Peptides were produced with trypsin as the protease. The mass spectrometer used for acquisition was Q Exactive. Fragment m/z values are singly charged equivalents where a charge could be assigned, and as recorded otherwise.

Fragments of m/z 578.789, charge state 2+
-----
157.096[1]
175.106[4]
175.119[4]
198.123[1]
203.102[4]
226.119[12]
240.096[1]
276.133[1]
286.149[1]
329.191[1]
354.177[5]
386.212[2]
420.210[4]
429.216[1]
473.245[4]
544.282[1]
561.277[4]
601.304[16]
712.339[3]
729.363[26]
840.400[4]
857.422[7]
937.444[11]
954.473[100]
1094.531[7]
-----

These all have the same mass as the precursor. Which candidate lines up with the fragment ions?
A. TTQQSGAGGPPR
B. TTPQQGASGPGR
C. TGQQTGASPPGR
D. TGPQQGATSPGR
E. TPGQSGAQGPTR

B: TTPQQGASGPGR. Match counts for b and y ions: 3 for A, 11 for B, 2 for C, 2 for D and 1 for E.

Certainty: 0.99
Peak annotations: a(2) at 175.106; y(1) at 175.119; int. PQ-CO at 198.123; b(2) at 203.102; int. PQ at 226.119; y(3) at 329.191; int. PQQ at 354.177; y(4) at 386.212; y(9)-H2O²⁺ at 420.210; y(9)²⁺ at 429.216; y(5) at 473.245; y(6) at 544.282; y(7) at 601.304; y(8)-NH3 at 712.339; y(8) at 729.363; y(9)-NH3 at 840.400; y(9) at 857.422; y(10)-NH3 at 937.444; y(10) at 954.473